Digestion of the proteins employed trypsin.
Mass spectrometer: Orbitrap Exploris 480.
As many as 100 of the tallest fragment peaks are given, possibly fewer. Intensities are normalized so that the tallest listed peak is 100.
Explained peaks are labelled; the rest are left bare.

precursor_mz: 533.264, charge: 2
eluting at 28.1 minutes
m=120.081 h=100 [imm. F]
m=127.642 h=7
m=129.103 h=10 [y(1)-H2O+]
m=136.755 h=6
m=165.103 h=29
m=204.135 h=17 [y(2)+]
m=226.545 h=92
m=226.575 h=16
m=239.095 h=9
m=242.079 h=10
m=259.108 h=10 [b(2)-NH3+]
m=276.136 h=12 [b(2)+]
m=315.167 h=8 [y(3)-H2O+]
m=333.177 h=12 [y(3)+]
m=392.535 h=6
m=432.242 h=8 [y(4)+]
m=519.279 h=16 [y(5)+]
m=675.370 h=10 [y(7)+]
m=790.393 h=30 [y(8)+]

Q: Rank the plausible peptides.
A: FQDGVSVEGK
Confidence: firm
Alternatives: none in contention

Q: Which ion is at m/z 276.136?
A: The peak at m/z 276.136 is the ion b(2)+, which here means the first 2 residues (FQ), charge 1+.

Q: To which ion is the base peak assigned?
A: At m/z 120.081: imm. F, corresponding to the immonium ion of phenylalanine.

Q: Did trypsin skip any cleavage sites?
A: There are none.